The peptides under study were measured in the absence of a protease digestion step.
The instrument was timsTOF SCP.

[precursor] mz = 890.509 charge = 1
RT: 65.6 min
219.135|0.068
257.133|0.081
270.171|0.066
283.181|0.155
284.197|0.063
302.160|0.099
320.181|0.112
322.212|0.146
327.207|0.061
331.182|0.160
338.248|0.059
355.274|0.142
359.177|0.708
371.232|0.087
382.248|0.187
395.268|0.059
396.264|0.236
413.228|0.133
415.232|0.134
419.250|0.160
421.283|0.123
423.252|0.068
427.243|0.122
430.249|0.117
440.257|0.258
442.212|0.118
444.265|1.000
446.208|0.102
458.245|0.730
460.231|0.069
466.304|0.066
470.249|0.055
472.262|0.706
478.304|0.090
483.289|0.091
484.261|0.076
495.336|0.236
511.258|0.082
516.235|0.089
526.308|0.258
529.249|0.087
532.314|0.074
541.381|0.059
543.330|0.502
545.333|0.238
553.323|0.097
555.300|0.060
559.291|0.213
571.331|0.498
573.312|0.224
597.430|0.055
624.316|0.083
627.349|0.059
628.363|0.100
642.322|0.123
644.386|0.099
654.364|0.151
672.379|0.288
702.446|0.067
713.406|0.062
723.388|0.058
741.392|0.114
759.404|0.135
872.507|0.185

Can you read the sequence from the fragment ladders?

The precursor is at m/z 890.509, its charge is 1+, and its neutral mass is 889.502 Da.

y series, C-terminal residue first, counted from water plus a proton (19.018):
y2 219.135: +200.117 = a gap that fits L/I + S, or T + V (order open)
y3 320.181: +101.046 = T
y4 419.250: +99.069 = V
y ion 702.446: +283.196 = a gap, left open
Remaining mass between the last y ion and MH+: 188.06 = a gap that fits G + M, or S + T (order open)

b series, read from the N-terminus, starting from a proton (1.007):
b ion 302.160: +301.153 = a gap, left open
b ion 359.177: +57.017 = G
b ion 472.262: +113.085 = L/I
b ion 571.331: +99.069 = V
b ion 672.379: +101.048 = T
b ion 759.404: +87.025 = S
Between the last b ion and the whole peptide (MH+ - H2O): 113.09 = L/I

Given the precursor mass, the b ion at 302.160 and the y ion at 702.446 break bonds that are 113.09 apart: L/I

Combined: [188.06 Da]LGLVTSL. These steps give only the mass of each gap. I and L are not distinguished.

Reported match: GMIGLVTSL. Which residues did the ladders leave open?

188.06 Da is GM, whose residues add up to 188.062.
The whole peptide comes to 889.494 Da, against 889.502 measured.

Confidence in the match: 99%
Fragment annotation: 444.27 a5 | 359.18 b4 | 472.26 b5 | 543.33 a6 | 571.33 b6 | 672.38 b7 | 872.51 parent-H2O | 419.25 y4 | 331.18 a4 | 654.36 b7-H2O | 759.40 b8 | 741.39 b8-H2O | 320.18 y3 | 302.16 b3 | 644.39 a7 | 553.32 b6-H2O | 371.23 internal GLVT | 219.14 y2 | 702.45 y7 | 284.20 internal IGL